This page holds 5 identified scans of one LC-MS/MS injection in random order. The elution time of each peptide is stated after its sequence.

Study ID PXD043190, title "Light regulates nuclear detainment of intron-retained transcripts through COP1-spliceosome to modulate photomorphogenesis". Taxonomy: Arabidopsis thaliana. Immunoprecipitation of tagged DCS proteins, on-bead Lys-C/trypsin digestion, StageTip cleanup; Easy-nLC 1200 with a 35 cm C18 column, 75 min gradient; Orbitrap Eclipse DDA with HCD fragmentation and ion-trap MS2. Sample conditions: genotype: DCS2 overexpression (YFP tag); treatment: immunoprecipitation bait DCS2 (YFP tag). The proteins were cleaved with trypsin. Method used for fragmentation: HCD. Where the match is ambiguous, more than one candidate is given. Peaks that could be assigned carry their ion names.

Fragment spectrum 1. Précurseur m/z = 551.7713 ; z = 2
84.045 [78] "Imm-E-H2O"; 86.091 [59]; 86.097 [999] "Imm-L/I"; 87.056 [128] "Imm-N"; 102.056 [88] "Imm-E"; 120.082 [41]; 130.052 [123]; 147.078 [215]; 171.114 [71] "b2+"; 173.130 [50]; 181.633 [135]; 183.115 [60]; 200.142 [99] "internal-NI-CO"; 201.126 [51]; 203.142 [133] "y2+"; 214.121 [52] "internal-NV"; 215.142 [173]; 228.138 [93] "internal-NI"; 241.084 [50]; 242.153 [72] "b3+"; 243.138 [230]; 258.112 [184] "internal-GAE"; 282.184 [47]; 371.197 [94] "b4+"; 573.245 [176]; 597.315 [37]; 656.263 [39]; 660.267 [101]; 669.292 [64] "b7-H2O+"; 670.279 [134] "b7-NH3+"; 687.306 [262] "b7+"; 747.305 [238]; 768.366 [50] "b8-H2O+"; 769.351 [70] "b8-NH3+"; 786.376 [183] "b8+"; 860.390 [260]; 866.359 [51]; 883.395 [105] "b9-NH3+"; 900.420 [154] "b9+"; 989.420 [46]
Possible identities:
1) LGAESDNVNIA, probability 99%
Recorded at 53.1 min

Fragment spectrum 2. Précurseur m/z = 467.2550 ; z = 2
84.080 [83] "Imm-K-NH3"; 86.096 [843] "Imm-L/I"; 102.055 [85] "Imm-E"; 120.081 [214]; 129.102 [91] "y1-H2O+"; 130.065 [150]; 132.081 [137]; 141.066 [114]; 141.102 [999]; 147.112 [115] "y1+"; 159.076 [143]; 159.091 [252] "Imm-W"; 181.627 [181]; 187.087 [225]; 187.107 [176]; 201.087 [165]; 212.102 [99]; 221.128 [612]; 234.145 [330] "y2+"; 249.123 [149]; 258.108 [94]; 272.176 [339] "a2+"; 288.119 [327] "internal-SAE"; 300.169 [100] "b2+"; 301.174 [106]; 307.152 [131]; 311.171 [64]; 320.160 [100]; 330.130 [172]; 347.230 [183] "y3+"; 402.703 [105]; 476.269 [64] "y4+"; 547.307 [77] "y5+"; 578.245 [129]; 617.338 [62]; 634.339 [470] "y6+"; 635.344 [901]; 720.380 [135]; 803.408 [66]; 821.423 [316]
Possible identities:
1) LWSAELSK, probability 99%
Recorded at 49.2 min

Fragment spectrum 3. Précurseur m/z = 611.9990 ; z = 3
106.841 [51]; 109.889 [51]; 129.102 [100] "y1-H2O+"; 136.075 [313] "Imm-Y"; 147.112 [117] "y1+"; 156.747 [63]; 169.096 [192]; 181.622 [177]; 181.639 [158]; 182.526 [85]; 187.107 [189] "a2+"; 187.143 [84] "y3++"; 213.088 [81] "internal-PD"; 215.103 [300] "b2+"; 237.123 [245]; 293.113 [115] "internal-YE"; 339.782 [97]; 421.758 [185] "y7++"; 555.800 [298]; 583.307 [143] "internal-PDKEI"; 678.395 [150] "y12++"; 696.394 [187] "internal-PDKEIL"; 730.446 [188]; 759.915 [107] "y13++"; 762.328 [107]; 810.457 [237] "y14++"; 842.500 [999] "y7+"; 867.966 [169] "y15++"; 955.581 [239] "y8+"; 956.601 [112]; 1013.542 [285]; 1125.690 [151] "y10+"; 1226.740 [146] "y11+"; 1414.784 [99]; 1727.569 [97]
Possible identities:
1) VDTYETGLIPDKEILK, probability 99%
Recorded at 82.4 min

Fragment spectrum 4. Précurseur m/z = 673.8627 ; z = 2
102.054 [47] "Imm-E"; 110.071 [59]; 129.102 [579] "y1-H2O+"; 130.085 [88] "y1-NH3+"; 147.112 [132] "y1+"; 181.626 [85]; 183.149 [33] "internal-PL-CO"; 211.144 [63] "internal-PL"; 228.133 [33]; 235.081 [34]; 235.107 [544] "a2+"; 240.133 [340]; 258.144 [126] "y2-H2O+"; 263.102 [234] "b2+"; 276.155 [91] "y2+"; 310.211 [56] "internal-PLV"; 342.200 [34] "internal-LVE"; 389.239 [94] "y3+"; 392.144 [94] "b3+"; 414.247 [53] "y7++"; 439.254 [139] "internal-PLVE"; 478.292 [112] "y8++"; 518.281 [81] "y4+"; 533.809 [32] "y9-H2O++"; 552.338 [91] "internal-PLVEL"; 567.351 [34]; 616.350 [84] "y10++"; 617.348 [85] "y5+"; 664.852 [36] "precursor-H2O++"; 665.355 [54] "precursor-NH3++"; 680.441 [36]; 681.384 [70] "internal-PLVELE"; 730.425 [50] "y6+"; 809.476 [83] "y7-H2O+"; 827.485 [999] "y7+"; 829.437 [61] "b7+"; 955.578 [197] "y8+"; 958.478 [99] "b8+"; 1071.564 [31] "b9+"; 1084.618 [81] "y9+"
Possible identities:
1) DFEKPLVELEK, probability 99%
Recorded at 69.2 min

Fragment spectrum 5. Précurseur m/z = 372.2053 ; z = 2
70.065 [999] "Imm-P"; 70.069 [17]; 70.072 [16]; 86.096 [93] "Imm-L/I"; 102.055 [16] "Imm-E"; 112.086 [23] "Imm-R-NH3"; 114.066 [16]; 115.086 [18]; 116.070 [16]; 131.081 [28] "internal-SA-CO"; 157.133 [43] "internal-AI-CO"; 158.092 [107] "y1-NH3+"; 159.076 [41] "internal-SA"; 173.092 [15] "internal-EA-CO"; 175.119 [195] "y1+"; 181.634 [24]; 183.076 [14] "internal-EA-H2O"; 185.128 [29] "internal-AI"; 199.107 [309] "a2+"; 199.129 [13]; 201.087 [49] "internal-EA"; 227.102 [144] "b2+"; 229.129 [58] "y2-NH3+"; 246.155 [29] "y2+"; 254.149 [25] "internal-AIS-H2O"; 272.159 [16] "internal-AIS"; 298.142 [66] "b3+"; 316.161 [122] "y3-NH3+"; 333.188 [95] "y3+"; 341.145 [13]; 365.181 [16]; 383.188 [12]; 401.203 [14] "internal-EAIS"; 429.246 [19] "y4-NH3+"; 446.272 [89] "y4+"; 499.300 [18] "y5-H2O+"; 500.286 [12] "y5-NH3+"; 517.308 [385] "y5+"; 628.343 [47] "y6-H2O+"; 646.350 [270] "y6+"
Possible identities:
1) PEAISAR, probability 99%
Recorded at 46.5 min